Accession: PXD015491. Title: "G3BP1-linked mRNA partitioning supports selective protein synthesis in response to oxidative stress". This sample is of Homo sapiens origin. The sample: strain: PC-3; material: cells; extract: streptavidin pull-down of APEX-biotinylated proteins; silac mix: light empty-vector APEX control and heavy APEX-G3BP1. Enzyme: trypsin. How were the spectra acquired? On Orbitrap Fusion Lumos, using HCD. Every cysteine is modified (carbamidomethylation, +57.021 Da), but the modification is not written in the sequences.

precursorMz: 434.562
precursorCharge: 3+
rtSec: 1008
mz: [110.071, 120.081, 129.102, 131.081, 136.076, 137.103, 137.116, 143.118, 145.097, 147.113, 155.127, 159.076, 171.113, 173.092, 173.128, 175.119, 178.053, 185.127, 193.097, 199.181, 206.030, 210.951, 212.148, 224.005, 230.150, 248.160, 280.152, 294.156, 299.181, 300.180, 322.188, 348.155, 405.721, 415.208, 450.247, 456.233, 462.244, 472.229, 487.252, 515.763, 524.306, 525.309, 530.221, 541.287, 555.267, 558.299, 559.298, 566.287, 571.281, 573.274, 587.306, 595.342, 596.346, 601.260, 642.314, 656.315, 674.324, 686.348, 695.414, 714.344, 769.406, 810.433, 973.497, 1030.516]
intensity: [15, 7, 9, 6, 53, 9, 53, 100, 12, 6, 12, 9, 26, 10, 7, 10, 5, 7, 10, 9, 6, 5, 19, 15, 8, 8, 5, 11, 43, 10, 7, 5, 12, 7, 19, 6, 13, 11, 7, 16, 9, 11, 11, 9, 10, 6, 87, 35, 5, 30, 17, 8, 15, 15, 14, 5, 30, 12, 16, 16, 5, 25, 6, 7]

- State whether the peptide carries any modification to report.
  Yes, this peptide carries a heavy SILAC label on K6 and a heavy SILAC label on K12.

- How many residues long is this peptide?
  Number of residues: 12.

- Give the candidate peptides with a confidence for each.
  1) AVTGYK(+8.01)DPYSGK(+8.01) 0.99

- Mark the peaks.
  143.118 = a2 | 559.298 = y5 | 136.076 = immonium Y | 137.116 = y1-H2O | 299.181 = y3 | 566.287 = y10++ | 674.324 = y6 | 171.113 = b2 | 810.433 = y7 | 212.148 = y2 | 515.763 = y9++ | 462.244 = y4 | 405.721 = y7++ | 155.127 = y1 | 472.229 = int. GYK(+8.01)D | 300.180 = int. YK(+8.01) | 541.287 = y5-H2O | 159.076 = int. TG | 415.208 = int. YK(+8.01)D | 487.252 = y8++ | 1030.516 = y9 | 973.497 = y8 | 131.081 = int. TG-CO | 656.315 = y6-H2O | 348.155 = int. PYS | 280.152 = y5++

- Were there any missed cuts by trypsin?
  Missed cleavages: none.

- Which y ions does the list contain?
  y1, y2, y3, y4, y5, y6, y7, y8, y9 and y10.

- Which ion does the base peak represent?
  m/z 143.118 is identified as a2, representing the first 2 residues (AV), charge 1+, minus CO.

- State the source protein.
  Plectin (PLEC, Q15149), residues 4147 to 4158.